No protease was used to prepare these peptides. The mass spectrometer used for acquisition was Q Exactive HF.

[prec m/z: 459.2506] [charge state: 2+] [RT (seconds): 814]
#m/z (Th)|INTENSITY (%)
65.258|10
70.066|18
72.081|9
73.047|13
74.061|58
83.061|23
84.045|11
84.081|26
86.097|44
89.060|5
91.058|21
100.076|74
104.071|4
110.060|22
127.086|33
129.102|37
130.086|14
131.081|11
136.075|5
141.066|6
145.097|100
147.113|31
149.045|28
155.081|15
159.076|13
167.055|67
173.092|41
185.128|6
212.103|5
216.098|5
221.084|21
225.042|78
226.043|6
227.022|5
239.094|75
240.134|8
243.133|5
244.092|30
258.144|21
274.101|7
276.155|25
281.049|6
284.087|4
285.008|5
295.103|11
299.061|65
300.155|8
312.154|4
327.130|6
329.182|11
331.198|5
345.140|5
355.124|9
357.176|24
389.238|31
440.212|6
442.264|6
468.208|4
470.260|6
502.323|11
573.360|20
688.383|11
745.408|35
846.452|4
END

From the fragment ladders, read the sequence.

A neutral mass of 916.487 Da follows from the precursor at m/z 459.2506 with charge 2+.

Reading the y ions from the C-terminus, with water plus a proton (19.018) as the start:
y1 147.113: +128.095 = K
y2 276.155: +129.042 = E
y3 389.238: +113.083 = L/I
y4 502.323: +113.085 = L/I
y5 573.360: +71.037 = A
y6 688.383: +115.023 = D
y7 745.408: +57.025 = G
y8 846.452: +101.044 = T
Last y ion to whole peptide (MH+): 71.04 = A

For the b series, read from the N-terminus and start from a proton (1.007):
b2 173.092: +172.085 = a mass that would fit A + T
b4 345.140: +172.048 = a mass that would fit D + G

It matches ATGDALLEK, which is 916.487 Da by calculation. The masses do not tell L from I, so that choice is not read from the ladders.

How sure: 0.99
Ion assignments: 74.061: immonium T | 84.045: immonium E-H2O | 84.081: immonium K-NH3 | 86.097: immonium L/I | 129.102: y1-H2O+ | 130.086: y1-NH3+ | 145.097: a2+ | 147.113: y1+ | 155.081: b2-H2O+ | 173.092: b2+ | 212.103: b3-H2O+ | 244.092: GDA internal | 258.144: y2-H2O+ | 274.101: TGD internal | 276.155: y2+ | 300.155: DAL internal | 327.130: b4-H2O+ | 345.140: b4+ | 357.176: GDAL internal | 389.238: y3+ | 502.323: y4+ | 573.360: y5+ | 688.383: y6+ | 745.408: y7+ | 846.452: y8+